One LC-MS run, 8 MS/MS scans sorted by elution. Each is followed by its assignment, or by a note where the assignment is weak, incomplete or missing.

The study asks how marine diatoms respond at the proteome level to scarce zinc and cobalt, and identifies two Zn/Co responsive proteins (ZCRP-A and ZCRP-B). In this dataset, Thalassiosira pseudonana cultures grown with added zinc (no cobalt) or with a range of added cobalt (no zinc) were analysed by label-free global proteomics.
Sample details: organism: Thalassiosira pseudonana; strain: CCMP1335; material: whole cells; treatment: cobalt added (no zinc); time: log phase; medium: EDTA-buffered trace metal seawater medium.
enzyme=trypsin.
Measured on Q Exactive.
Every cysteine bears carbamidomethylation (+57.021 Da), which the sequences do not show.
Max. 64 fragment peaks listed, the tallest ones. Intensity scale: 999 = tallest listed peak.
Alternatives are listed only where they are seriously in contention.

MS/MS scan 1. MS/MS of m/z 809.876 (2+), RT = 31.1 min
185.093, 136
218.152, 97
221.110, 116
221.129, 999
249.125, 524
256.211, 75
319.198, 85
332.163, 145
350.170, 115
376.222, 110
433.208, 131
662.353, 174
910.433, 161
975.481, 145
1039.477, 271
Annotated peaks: y2 218.152; y3 319.198; y4 376.222; y7 662.353; y9 910.433; y10 1039.477; b2 249.125; b3 350.170; y10-CH4SO 975.481; b3-H2O 332.163; b4-H2O 433.208; a2 221.129
Assignment: TFTTQETM[Oxidation]TNAGTAK via the M+1 peak (secure, 99%)
Calculated mass: 1616.7352 Da
Intensity explained: 90%
Cleavages seen: 8 of 14
From protein: Glucose-6-phosphate isomerase (GPI1, B8LDA5)
Order not fixed by the main ion series: T1-F2, T4-Q5, T7-M8, T9-A11, A14-K15

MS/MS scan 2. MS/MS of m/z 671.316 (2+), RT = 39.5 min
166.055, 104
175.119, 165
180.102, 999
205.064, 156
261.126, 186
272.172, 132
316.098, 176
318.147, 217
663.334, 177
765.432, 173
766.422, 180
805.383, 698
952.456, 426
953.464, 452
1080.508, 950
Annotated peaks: y1 175.119; y8 805.383; y9 952.456; y11 1080.508; b2 261.126; b3 318.147; int. M[Oxidation]G 205.064; y9 M+1 953.464
Assignment: IM[Oxidation]GAFGSQGETAR via the M+1 peak (probable, 90%)
Calculated mass: 1339.6190 Da
Intensity explained: 63%
Cleavages seen: 5 of 12
From protein: Uncharacterized protein (THAPSDRAFT_21911, B8BYP7)
Order not fixed by the main ion series: I1-M2, G6-A12

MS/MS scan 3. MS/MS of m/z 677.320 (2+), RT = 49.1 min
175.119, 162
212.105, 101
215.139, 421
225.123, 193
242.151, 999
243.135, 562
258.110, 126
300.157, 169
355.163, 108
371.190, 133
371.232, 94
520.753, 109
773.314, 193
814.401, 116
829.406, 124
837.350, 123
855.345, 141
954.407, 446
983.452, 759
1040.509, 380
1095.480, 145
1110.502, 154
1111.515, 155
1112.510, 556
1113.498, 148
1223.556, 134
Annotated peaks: y1 175.119; y6 855.345; y7 954.407; y9 1110.502; b2 243.135; b3 300.157; b2-H2O 225.123; a2 215.139; y9 M+1 1111.515
Assignment: LEGVVQNYCDR via the M+1 peak (probable, 95%)
Calculated mass: 1351.6190 Da
Intensity explained: 36%
Cleavages seen: 5 of 10
From protein: Small ribosomal subunit protein uS4c (rps4, A0T0W7)
Order not fixed by the main ion series: L1-E2, Q6-D10

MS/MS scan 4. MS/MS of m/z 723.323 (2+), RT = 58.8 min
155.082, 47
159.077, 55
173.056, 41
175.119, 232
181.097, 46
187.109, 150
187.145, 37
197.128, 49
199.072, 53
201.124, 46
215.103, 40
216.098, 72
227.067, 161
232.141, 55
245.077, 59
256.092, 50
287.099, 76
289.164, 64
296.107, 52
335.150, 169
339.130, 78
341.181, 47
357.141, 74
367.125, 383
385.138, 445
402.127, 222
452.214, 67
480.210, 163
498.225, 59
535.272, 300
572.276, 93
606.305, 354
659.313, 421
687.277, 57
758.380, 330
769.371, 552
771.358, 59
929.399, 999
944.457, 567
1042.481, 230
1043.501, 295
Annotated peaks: y1 175.119; y2 335.150; y4 535.272; y5 606.305; y6 769.371; y7 929.399; y8 1042.481; y9²⁺ 572.276; b2 245.077; b2-H2O 227.067; b4-H2O 385.138; b5-H2O 498.225; int. GT 159.077; int. DG 173.056; int. SI 201.124
Assignment: EDGTICYASICR via the M+1 peak (probable, 90%)
Calculated mass: 1443.6123 Da
Intensity explained: 52%
Cleavages seen: 9 of 11
From protein: SCP domain-containing protein (THAPSDRAFT_20786, B8BQN4)
Order not fixed by the main ion series: E1-D2, S9-I10

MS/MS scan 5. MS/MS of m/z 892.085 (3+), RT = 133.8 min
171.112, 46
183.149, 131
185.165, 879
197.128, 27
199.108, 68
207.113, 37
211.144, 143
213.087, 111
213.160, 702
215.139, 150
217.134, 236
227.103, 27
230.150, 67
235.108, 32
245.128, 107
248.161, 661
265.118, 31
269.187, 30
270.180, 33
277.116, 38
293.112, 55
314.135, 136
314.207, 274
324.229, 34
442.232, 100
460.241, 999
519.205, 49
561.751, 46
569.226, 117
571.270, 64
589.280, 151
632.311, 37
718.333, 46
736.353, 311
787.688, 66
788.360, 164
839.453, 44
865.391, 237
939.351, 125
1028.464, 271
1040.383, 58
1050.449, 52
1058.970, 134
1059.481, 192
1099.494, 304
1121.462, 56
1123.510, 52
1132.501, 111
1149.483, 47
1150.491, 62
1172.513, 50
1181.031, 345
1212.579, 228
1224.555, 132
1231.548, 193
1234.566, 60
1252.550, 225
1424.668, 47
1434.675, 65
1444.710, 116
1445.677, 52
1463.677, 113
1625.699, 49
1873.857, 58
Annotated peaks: y2 248.161; y4 460.241; y5 589.280; y6 736.353; y7 865.391; y8 1028.464; y9 1099.494; y10 1212.579; y16 1873.857; y19²⁺ 1058.970; y20²⁺ 1132.501; y21²⁺ 1181.031; y21³⁺ 787.688; y22²⁺ 1231.548; b2 213.160; b3 314.207; b11 1123.510; b12 1252.550; y2-H2O 230.150; y4-H2O 442.232; y5-H2O 571.270; y6-H2O 718.333; y19-NH3²⁺ 1050.449; y21-NH3²⁺ 1172.513; b14-NH3 1445.677; a2 185.165; a12 1224.555; int. TP-CO 171.112; int. PL-CO 183.149; int. IT-H2O 197.128; int. TP 199.108; int. AY-CO 207.113; int. PL 211.144; int. PD 213.087; int. IT 215.139; int. PF-CO 217.134; int. EP 227.103; int. AY 235.108; int. PF 245.128; int. YE-CO 265.118; int. EF 277.116; int. YE 293.112; int. PDT 314.135; int. PLL 324.229; int. YEFE 569.226; y19²⁺ M+1 1059.481
Assignment: VITPFGGEGENEPLLAYEFEPDTK with a sodium ion in place of a proton (+21.982 Da); the site is not settled (probable, 90%)
From protein: ATP synthase subunit gamma, mitochondrial (THAPSDRAFT_5026, B8C1R6)

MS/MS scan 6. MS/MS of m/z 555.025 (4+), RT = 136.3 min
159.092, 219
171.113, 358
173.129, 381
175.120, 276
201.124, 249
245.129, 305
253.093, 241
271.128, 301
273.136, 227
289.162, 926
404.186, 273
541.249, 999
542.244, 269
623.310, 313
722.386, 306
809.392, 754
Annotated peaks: y1 175.120; y2 289.162; y3 404.186; y4 541.249; y4²⁺ 271.128; b2 171.113; int. DH 253.093
Assignment: GILGYTDHAVVSTDFVHDNR via the M+1 peak (probable, 90%)
Calculated mass: 2215.0658 Da
Intensity explained: 53%
Cleavages seen: 5 of 19
From protein: Glyceraldehyde-3-phosphate dehydrogenase (GAPD4, B8C303)
Order not fixed by the main ion series: G1-I2, L3-V16

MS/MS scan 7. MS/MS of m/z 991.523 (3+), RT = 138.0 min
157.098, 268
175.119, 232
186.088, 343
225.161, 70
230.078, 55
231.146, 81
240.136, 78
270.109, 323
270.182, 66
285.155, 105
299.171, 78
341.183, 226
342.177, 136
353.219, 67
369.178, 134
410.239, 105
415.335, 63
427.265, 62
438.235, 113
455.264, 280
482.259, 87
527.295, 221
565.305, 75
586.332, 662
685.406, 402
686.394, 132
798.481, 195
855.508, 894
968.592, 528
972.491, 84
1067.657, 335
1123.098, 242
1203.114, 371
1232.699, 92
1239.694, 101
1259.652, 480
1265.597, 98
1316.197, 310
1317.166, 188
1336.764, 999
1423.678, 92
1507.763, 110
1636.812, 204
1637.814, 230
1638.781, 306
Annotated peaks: y1 175.119; y5 586.332; y6 685.406; y7 798.481; y8 855.508; y9 968.592; y10 1067.657; y12 1239.694; y13 1336.764; y22²⁺ 1123.098; y23²⁺ 1203.114; y24²⁺ 1259.652; y25²⁺ 1316.197; b2 157.098; b4 342.177; b5 455.264; b16 1636.812; y5-NH3²⁺ 285.155; b5-NH3 438.235; a5 427.265; int. GQ 186.088; int. PGD 270.109; int. VIG 270.182; int. GQI 299.171; int. PGDV 369.178; int. PGDVI 482.259; b16 M+1 1637.814
Assignment: GVGQIICGTVEQGTLTPGDVIGIVPSNLR and a sodium ion in place of a proton (+21.982 Da), position not fixed by the fragments (probable, 90%)
From protein: Translation elongation factor alpha (THAPSDRAFT_41829, B8C995)

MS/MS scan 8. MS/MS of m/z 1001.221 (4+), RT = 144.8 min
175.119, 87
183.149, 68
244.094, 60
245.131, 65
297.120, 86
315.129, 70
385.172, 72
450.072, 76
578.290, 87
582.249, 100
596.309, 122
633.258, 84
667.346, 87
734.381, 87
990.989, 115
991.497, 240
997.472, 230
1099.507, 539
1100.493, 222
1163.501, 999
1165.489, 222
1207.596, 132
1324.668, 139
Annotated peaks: y1 175.119; y11 1163.501; y11²⁺ 582.249; b3 315.129; b6 596.309; b7 667.346; y11-CH4SO 1099.507; b3-H2O 297.120; b6-H2O 578.290; int. EN 244.094; int. ML 245.131; int. PSAE 385.172
Assignment: EANPALATELENAVADVTPSAEEMLASIPEM[Oxidation]GDAAEATR via the M+1 peak (uncertain, 50%); else EANPALATELEN[Deamidated]AVADVTPSAEEMLASIPEM[Oxidation]GDAAEATR (outside chance, 10%)